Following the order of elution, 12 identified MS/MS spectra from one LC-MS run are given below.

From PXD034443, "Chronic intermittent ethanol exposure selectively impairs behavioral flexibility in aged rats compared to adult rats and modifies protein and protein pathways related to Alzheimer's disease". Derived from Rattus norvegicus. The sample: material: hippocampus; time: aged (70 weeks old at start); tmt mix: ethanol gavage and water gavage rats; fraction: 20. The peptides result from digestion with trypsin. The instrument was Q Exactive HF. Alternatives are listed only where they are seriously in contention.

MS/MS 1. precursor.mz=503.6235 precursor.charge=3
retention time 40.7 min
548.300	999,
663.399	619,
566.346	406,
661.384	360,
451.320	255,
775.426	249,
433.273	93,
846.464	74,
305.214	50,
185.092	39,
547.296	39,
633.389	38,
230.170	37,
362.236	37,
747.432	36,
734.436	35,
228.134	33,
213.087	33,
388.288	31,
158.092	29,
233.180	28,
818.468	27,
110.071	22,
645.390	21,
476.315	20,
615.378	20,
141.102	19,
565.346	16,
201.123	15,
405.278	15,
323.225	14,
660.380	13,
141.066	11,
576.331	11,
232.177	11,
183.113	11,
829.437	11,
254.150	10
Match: [TMTpro]-GADINAPDK[TMTpro]
Confidence: very strong
Also possible: -
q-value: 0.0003 | Residues whose order the peaks leave open: none
Interpreted peaks:
ion	m/z
internal PD-CO	185.09
internal PD	213.09
internal IN	228.13
cleaved tag	305.21
b1	362.24
a2	405.28
b2	433.27
y1	451.32
b3	548.30
y2	566.35
a4	633.39
y3-H2O	645.39
b4	661.38
y3	663.40
y4	734.44
a5	747.43
b5	775.43
a6	818.47
b6-NH3	829.44
b6	846.46

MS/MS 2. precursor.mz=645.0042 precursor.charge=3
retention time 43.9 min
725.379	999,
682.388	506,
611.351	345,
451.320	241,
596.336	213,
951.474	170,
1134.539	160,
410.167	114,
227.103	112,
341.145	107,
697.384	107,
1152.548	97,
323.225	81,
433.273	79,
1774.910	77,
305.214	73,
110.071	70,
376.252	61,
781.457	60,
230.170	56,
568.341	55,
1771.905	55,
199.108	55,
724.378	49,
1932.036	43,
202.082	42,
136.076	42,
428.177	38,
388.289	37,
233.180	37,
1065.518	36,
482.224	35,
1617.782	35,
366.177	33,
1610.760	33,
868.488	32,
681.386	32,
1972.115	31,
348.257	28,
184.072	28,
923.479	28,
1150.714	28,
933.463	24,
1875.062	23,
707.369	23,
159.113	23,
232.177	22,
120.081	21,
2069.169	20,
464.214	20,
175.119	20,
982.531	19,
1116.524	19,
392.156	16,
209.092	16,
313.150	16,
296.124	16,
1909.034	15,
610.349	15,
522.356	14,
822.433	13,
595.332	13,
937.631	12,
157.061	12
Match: [TMTpro]-AGYEPENSVAC[Carbamidomethyl]K[TMTpro]
Confidence: very strong
Also possible: -
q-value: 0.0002 | Residues whose order the peaks leave open: none
Interpreted peaks:
ion	m/z
immonium Y	136.08
internal NS-H2O	184.07
internal EP-CO	199.11
internal NS	202.08
internal EP-H2O	209.09
internal EP	227.10
cleaved tag	305.21
internal PEN	341.15
a1	348.26
b1	376.25
internal PENS	428.18
b2	433.27
y1	451.32
a3	568.34
b3	596.34
y2	611.35
y3	682.39
a4	697.38
b4-H2O	707.37
b4	725.38
y4	781.46
b5	822.43
y5	868.49
a6	923.48
b6-H2O	933.46
b6	951.47
y6	982.53
b7	1065.52
b8-H2O	1134.54
b8	1152.55

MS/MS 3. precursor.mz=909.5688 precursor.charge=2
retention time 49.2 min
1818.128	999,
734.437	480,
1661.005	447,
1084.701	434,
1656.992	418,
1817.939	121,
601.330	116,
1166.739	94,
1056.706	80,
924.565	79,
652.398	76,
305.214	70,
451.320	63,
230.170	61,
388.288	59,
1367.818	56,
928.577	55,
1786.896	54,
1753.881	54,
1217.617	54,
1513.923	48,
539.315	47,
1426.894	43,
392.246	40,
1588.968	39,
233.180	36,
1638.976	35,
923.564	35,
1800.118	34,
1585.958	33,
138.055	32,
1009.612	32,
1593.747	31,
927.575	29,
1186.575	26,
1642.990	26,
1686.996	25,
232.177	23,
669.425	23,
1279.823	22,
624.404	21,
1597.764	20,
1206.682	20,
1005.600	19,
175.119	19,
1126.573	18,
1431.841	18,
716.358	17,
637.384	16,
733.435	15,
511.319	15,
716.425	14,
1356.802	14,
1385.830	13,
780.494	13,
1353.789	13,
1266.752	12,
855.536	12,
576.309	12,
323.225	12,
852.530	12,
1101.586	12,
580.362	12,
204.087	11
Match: [TMTpro]-SFLK[TMTpro]PGEK[TMTpro]
Confidence: very strong
Also possible: -
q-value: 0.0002 | Residues whose order the peaks leave open: none
Interpreted peaks:
ion	m/z
cleaved tag	305.21
b1	392.25
y1	451.32
a2	511.32
b2	539.32
y2	580.36
a3	624.40
y3	637.38
b3	652.40
y4-H2O	716.43
y4	734.44
a4	1056.71
b4	1084.70
y5	1166.74
y6	1279.82
b7	1367.82
y7	1426.89
parent	1818.13

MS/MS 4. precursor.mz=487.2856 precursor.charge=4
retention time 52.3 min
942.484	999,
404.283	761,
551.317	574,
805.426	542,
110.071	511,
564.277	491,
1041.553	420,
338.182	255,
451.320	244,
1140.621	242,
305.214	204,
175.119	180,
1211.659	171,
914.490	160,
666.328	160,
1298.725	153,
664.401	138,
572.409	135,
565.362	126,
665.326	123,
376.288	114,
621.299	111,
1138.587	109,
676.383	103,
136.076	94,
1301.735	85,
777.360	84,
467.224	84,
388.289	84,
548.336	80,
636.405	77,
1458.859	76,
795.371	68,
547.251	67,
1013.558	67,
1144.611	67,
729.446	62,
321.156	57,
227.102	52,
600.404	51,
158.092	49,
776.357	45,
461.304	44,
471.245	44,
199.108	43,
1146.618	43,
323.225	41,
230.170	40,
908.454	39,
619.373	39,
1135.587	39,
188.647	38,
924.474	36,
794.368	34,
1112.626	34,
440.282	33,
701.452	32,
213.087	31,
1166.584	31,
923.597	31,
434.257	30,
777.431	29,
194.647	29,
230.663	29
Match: [TMTpro]-ELEEHVVAVANK[TMTpro]
Confidence: very strong
Also possible: -
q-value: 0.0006 | Residues whose order the peaks leave open: L2-E3
Interpreted peaks:
ion	m/z
immonium H	110.07
cleaved tag	305.21
b1	434.26
y1	451.32
y2-NH3	548.34
y2	565.36
y3-NH3	619.37
y3	636.41
b3	676.38
a4	777.43
b4	805.43
a5	914.49
b5-H2O	924.47
b5	942.48
a6	1013.56
b6	1041.55
a7	1112.63
b7	1140.62
b8	1211.66

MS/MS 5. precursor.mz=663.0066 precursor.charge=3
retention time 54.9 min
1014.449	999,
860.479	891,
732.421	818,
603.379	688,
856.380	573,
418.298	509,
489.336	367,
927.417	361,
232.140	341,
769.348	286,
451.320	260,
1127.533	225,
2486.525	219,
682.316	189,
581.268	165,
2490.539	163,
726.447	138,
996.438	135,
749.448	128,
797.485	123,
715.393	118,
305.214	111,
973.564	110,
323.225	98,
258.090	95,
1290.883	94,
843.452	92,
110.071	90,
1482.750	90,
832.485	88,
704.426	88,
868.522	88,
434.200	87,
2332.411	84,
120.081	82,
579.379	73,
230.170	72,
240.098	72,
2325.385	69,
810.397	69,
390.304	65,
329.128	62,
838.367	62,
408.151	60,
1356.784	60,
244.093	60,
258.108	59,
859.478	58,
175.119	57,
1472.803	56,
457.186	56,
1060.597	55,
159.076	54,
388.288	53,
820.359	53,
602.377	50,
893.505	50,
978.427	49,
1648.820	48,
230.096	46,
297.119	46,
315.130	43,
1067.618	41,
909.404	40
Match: [TMTpro]-IANEQISASSTFSDGR
Confidence: very strong
Also possible: -
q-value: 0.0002 | Residues whose order the peaks leave open: S13-D14
Interpreted peaks:
ion	m/z
immonium F	120.08
internal SA	159.08
y1	175.12
y2	232.14
internal EQ-H2O	240.10
internal NE	244.09
internal EQ	258.11
internal ANE-H2O	297.12
cleaved tag	305.21
internal ANE	315.13
a1	390.30
b1	418.30
y4	434.20
b2	489.34
y5	581.27
b3	603.38
y6	682.32
a4	704.43
b4-NH3	715.39
b4	732.42
y7	769.35
a5	832.49
y8-H2O	838.37
b5-NH3	843.45
y8	856.38
b5	860.48
y9-H2O	909.40
y9	927.42
b6	973.56
y10-H2O	996.44
y10	1014.45
b7	1060.60
y11	1127.53

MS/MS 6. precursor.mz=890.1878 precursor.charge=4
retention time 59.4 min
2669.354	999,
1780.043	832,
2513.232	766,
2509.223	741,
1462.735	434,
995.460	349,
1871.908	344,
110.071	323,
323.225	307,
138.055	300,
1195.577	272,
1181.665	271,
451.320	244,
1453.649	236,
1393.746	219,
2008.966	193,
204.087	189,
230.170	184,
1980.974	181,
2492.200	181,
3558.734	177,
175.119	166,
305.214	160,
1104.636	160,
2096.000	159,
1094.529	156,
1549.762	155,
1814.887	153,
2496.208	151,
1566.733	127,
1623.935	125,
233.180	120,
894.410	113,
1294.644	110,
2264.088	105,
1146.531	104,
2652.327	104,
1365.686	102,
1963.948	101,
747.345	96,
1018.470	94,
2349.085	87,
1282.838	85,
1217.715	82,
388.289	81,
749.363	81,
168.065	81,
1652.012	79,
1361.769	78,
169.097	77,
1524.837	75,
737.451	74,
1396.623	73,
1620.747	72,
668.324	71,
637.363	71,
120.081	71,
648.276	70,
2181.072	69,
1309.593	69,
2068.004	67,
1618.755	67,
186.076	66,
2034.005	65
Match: [TMTpro]-EEGEK[TMTpro]PDFC[Carbamidomethyl]NGHSPAVTVTFVC[Carbamidomethyl]PSER
Confidence: very strong
Also possible: -
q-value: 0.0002 | Residues whose order the peaks leave open: E1-E4, P6-D7, F8-N10, C22-E25
Interpreted peaks:
ion	m/z
immonium H	110.07
immonium F	120.08
y1	175.12
cleaved tag	305.21
y5	648.28
y6	747.35
b4	749.36
y7	894.41
y8	995.46
y9	1094.53
b5	1181.67
y10	1195.58
y11	1294.64
y12	1365.69
b7	1393.75
y13	1462.74
y14	1549.76
b10	1814.89
b11	1871.91
a12	1980.97
b12	2008.97
a13	2068.00
b13	2096.00
b15	2264.09

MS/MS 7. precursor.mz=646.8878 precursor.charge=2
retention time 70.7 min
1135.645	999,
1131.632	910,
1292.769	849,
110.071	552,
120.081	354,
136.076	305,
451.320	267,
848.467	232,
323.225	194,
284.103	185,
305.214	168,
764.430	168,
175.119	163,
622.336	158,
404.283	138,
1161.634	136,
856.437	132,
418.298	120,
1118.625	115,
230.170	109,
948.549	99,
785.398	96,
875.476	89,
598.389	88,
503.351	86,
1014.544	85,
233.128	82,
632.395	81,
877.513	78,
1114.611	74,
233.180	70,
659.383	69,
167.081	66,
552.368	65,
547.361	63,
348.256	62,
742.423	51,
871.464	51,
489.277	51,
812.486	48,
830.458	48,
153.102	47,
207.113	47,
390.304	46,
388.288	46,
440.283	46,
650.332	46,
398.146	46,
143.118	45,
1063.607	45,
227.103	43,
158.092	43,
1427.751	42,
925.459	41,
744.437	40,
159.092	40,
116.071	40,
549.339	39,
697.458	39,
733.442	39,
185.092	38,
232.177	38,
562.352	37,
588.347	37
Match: [TMTpro]-LMTNLALGR
Confidence: strong
Also possible: -
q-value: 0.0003 | Residues whose order the peaks leave open: T3-N4, L7-G8
Interpreted peaks:
ion	m/z
y1-NH3	158.09
y1	175.12
cleaved tag	305.21
a1	390.30
b1	418.30
b2	549.34
y7	744.44
b4	764.43
y8	875.48
b5	877.51
b6	948.55
parent	1292.77

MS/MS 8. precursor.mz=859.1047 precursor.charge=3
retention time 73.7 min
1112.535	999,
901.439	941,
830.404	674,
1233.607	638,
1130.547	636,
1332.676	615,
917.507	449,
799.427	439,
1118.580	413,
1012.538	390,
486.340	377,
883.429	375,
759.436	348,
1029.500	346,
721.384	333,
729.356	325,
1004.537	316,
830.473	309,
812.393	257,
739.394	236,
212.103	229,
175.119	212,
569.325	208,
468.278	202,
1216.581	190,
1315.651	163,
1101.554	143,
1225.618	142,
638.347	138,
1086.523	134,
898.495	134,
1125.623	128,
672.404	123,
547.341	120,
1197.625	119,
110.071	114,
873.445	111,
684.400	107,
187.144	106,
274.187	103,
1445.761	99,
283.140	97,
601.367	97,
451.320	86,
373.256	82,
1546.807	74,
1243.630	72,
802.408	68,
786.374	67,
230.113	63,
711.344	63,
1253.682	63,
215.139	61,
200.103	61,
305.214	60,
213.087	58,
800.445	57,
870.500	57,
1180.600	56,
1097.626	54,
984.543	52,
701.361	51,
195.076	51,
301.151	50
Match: [TMTpro]-YTC[Carbamidomethyl]TAQTIVDNSSASADLVVR
Confidence: very strong
Also possible: -
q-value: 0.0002 | Residues whose order the peaks leave open: none
Interpreted peaks:
ion	m/z
y1	175.12
internal TI-CO	187.14
internal AQ	200.10
internal QT-H2O	212.10
internal TI	215.14
internal QT	230.11
y2	274.19
internal TAQ-H2O	283.14
internal TAQ	301.15
cleaved tag	305.21
y3	373.26
b1	468.28
y4	486.34
b2	569.33
y5	601.37
y6	672.40
a3	701.36
b3-H2O	711.34
b3	729.36
y7	759.44
a4	802.41
b4-H2O	812.39
b4	830.40
y8	830.47
a5	873.45
b5-H2O	883.43
b5	901.44
y9	917.51
y10	1004.54
b6	1029.50
y11-NH3	1101.55
b7-H2O	1112.54
y11	1118.58
b7	1130.55
y12-NH3	1216.58
b8-H2O	1225.62
y12	1233.61
b8	1243.63
y13-NH3	1315.65
y13	1332.68
y14	1445.76
y15	1546.81

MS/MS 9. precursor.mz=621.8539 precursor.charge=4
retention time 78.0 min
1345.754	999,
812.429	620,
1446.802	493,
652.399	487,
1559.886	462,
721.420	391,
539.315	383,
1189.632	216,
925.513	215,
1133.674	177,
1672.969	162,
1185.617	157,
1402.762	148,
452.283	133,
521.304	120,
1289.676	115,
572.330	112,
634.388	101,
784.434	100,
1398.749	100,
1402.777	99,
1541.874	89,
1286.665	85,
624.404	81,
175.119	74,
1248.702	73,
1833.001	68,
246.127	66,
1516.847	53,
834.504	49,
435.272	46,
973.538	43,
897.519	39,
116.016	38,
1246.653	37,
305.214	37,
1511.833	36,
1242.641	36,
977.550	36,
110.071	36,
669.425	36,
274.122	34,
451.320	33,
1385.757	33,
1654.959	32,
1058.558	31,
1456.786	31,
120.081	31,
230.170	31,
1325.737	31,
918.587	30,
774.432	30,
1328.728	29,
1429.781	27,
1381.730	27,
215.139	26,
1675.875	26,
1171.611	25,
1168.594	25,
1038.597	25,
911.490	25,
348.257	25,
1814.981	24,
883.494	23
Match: [TMTpro]-FSLC[Carbamidomethyl]ILTPDK[TMTpro]EHFIR
Confidence: very strong
Also possible: -
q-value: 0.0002 | Residues whose order the peaks leave open: K10-E11, F13-I14
Interpreted peaks:
ion	m/z
immonium H	110.07
immonium F	120.08
y1	175.12
internal LT	215.14
internal LC[Carbamidomethyl]-CO	246.13
internal LC[Carbamidomethyl]	274.12
cleaved tag	305.21
y3	435.27
b1	452.28
b2-H2O	521.30
b2	539.32
y4	572.33
a3	624.40
b3-H2O	634.39
b3	652.40
internal PDK[TMTpro]E	774.43
a4	784.43
b4	812.43
a5	897.52
internal PDK[TMTpro]EH	911.49
b5	925.51
y13²⁺	973.54
b6	1038.60
internal PDK[TMTpro]EHF	1058.56
y6	1133.67
y7	1248.70
y8-NH3	1328.73
y8	1345.75
y9-NH3	1429.78
y9	1446.80
y10-H2O	1541.87
y10	1559.89
y11-H2O	1654.96
y11	1672.97
y12-H2O	1814.98
y12	1833.00

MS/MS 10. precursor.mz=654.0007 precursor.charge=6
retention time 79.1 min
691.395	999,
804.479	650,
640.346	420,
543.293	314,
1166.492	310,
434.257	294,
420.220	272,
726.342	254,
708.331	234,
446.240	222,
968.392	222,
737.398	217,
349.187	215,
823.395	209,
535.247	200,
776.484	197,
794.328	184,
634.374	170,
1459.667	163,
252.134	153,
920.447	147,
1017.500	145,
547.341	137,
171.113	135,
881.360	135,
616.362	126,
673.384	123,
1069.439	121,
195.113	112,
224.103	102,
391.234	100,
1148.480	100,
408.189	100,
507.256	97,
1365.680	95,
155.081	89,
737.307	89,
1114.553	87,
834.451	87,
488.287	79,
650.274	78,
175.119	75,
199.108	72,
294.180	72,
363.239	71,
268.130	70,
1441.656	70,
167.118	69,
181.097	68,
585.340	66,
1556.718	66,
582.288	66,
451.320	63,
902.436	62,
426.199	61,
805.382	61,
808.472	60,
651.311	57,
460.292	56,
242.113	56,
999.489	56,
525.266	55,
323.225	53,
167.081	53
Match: [TMTpro]-ELSGLPSGPSVGSGPPPPPPGPPPPPVPTSSGSDDSASR
Confidence: strong
Also possible: -
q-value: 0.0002 | Residues whose order the peaks leave open: P6-P23, P25-V27, S36-S38
Interpreted peaks:
ion	m/z
internal GP	155.08
internal PP-CO	167.12
internal GL	171.11
y1	175.12
internal PT-H2O	181.10
internal PP	195.11
internal PT	199.11
internal PSG-H2O	224.10
internal PSG	242.11
internal GPP	252.13
y5²⁺	268.13
internal PPV	294.18
internal GPPP	349.19
internal PPPV	391.23
y4	420.22
internal PSGPS	426.20
b1	434.26
internal PPPPG	446.24
internal PPPPV	488.29
internal PSGPSV	525.27
y5	535.25
internal PPPPPG	543.29
b2	547.34
internal PPPPPV	585.34
b3-H2O	616.36
b3	634.37
y6	650.27
b4-H2O	673.38
b4	691.40
y7	737.31
a5	776.48
y8	794.33
b5	804.48
y9	881.36
y10	968.39
y11	1069.44
y12-H2O	1148.48
y12	1166.49
y15-H2O	1441.66
y15	1459.67
y16	1556.72

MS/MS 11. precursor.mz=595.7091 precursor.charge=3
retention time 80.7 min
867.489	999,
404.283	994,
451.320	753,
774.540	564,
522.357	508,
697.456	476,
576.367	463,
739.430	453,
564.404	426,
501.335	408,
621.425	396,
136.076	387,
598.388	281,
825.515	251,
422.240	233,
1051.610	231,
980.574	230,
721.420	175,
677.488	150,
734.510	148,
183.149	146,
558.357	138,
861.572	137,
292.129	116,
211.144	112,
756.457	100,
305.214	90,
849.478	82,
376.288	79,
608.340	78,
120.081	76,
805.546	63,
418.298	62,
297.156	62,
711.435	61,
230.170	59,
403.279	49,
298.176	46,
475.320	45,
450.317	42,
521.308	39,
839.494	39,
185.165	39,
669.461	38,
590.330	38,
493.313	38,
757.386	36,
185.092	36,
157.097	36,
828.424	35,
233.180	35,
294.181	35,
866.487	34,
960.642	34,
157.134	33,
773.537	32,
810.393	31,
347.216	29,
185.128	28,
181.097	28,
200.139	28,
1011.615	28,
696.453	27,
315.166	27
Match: [TMTpro]-IGTYQLAIVAK[TMTpro]
Confidence: very strong
Also possible: -
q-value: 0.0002 | Residues whose order the peaks leave open: none
Interpreted peaks:
ion	m/z
immonium Y	136.08
internal LA-CO	157.13
internal LA	185.13
internal YQ	292.13
cleaved tag	305.21
y5²⁺	403.28
b1	418.30
y1	451.32
b2	475.32
y2	522.36
b3-H2O	558.36
b3	576.37
y3	621.43
a4	711.44
b4-H2O	721.42
y4	734.51
b4	739.43
y5	805.55
a5	839.49
b5-H2O	849.48
b5	867.49
b6	980.57
b7	1051.61

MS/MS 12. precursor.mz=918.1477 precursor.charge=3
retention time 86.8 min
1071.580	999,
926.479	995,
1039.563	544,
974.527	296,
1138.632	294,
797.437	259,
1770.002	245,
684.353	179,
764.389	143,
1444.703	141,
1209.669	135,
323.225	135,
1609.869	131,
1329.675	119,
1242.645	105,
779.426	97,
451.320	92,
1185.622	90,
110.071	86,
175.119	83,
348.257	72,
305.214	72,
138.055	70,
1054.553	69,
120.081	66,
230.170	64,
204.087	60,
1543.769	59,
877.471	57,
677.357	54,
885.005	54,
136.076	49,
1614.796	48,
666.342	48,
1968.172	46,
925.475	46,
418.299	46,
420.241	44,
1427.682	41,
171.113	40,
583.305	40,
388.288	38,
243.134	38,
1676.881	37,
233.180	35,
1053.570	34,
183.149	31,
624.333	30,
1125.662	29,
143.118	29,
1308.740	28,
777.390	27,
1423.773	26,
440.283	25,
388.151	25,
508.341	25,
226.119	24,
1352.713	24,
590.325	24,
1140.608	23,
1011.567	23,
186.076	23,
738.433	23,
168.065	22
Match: [TMTpro]-DYTIEIVAVDSGNPPLSSTNSLR
Confidence: very strong
Also possible: -
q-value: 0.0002 | Residues whose order the peaks leave open: T19-L22
Interpreted peaks:
ion	m/z
immonium Y	136.08
internal VA-CO	143.12
internal VA	171.11
y1	175.12
internal IE	243.13
cleaved tag	305.21
b1	420.24
b2	583.31
y5	590.33
b3-H2O	666.34
y6	677.36
b3	684.35
y7	764.39
b4-H2O	779.43
b4	797.44
y8	877.47
b5	926.48
y9	974.53
a6	1011.57
b6	1039.56
y10-H2O	1053.57
y10-NH3	1054.55
y10	1071.58
b7	1138.63
y11	1185.62
b8	1209.67
y12	1242.65
b9	1308.74
y13	1329.68
b10	1423.77
y14-NH3	1427.68
y14	1444.70
y15	1543.77
y16	1614.80